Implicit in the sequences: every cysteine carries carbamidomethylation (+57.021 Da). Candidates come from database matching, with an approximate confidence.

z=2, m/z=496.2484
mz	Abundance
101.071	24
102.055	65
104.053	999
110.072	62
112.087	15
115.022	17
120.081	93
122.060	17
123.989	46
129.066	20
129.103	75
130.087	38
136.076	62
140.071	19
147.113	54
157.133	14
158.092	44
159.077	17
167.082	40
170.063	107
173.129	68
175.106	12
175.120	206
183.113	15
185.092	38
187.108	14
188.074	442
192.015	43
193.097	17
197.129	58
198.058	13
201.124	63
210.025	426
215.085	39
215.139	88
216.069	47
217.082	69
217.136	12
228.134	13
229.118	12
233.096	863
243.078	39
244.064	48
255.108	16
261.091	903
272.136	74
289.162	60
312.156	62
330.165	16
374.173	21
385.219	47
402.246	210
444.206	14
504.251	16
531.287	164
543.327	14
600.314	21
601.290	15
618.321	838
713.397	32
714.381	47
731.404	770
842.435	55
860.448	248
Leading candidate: MELSAVGER
Estimated confidence: 99%
Modifications: none
Bond coverage: 5 of 8
Neutral mass: 990.482 Da
Order not shown by the fragments: A5-E8
Fragment assignments:
102.055: imm E
104.053: imm M
112.087: imm R-NH3
158.092: y1-NH3
159.077: int. SA
173.129: int. LS-CO
175.120: y1
183.113: int. LS-H2O
201.124: int. LS
228.134: int. AVG
233.096: a2
243.078: b2-H2O
261.091: b2
312.156: int. ELS-H2O
330.165: int. ELS
374.173: b3
531.287: y5
600.314: y6-H2O
601.290: y6-NH3
618.321: y6
713.397: y7-H2O
714.381: y7-NH3
731.404: y7
842.435: y8-H2O
860.448: y8

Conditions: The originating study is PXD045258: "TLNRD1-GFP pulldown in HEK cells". Sample species: Homo sapiens. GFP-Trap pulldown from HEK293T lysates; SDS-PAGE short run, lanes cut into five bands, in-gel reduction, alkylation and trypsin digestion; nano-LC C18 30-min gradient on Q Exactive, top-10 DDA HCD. Recorded for this sample: strain: HEK293T; material: cell lysate; genotype: transient expression of GFP; treatment: GFP bait (control); medium: DMEM with 10% fetal bovine serum; extract: GFP-Trap pulldown. enzyme=trypsin. Acquisition details: instrument Orbitrap Fusion Lumos, fragmentation HCD.